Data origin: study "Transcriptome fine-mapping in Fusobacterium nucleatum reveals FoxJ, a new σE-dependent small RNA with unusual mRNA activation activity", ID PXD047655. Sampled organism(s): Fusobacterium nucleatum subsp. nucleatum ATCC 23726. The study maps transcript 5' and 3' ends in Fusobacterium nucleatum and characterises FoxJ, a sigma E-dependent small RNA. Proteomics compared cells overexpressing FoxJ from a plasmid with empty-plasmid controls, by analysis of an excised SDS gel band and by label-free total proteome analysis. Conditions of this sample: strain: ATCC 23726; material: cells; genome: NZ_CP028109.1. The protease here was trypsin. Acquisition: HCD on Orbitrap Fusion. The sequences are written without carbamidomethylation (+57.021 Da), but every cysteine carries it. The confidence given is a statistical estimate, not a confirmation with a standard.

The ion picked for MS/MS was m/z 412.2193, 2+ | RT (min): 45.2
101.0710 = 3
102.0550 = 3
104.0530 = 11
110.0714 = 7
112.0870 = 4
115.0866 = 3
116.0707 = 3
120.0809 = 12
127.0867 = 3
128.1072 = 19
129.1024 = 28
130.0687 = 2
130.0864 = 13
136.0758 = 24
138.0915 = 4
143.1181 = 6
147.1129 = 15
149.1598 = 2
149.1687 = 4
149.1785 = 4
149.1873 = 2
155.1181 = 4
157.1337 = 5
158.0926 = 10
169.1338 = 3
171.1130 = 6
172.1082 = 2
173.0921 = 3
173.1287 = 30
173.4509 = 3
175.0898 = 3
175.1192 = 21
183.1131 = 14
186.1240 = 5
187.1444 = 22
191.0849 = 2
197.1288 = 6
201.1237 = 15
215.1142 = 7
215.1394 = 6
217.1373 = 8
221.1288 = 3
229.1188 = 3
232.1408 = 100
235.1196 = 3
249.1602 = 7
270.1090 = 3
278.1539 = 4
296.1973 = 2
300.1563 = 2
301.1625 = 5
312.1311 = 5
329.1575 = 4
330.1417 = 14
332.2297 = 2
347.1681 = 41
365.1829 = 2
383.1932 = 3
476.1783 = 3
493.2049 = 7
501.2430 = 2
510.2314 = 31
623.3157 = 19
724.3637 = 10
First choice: VTLYDGR
Confidence: 0.99
Formula: C36H58N10O12; Theoretical neutral mass: 822.4236 Da; Error: +0.6 ppm; Backbone bonds with an ion: 6 of 6; Precursor neutral mass: 822.424 Da
Fragment matches: immonium R-NH3 at 112.0870; immonium Y at 136.0758; y1-NH3 at 158.0926; a2 at 173.1287; y1 at 175.1192; b2-H2O at 183.1131; TL-CO internal at 187.1444; TL-H2O internal at 197.1288; b2 at 201.1237; y2-NH3 at 215.1142; TL internal at 215.1394; y2 at 232.1408; b3-H2O at 296.1973; y3-H2O at 329.1575; y3-NH3 at 330.1417; y3 at 347.1681; y4-NH3 at 493.2049; y4 at 510.2314; y5 at 623.3157; y6 at 724.3637